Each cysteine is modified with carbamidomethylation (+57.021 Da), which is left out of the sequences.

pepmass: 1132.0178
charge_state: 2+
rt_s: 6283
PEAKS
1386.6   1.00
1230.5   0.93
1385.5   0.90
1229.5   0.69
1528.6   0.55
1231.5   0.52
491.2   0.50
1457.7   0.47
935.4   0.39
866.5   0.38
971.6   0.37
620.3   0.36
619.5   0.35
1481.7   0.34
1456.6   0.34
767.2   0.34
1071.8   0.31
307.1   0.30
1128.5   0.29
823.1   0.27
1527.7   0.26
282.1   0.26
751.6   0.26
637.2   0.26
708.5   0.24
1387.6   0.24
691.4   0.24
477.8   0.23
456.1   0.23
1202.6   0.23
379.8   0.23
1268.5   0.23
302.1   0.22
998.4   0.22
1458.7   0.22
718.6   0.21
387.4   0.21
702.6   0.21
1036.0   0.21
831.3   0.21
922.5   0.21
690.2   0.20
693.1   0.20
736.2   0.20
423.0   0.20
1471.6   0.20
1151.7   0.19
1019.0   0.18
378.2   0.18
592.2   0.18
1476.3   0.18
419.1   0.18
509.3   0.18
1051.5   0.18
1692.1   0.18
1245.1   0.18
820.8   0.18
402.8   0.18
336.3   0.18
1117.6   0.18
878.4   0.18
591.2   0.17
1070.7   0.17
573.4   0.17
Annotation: 307.1 (y_2+), 378.2 (y_3+), 491.2 (y_4+), 620.3 (y_5+), 767.2 (y_6+), 1128.5 (y_9+), 1229.5 (y_10+), 1385.5 (y_12+), 1456.6 (y_13+), 1527.7 (y_14+), 736.2 (b_7+), 878.4 (b_9+), 935.4 (b_10+), 282.1 (b_3-H2O+), 1117.6 (b_12-H2O+)
Proposed peptides:
- VSITGDYAAGVTMDDFELACK 99%
Calculated mass: 2262.0184 Da; Matched intensity: 29%; Cleavages seen: 11 of 20; Protein match: AMP deaminase (ampd1, Q6P3G5); Species: Danio rerio; Measured neutral mass: 2262.021 Da

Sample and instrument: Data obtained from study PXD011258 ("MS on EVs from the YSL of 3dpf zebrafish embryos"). The specimen is from Danio rerio. Conditions of this sample: material: extracellular vesicles. Digestion was done with trypsin. MS2 spectra: HCD, acquired on LTQ Orbitrap. Fragment m/z values are accurate only to about 0.5.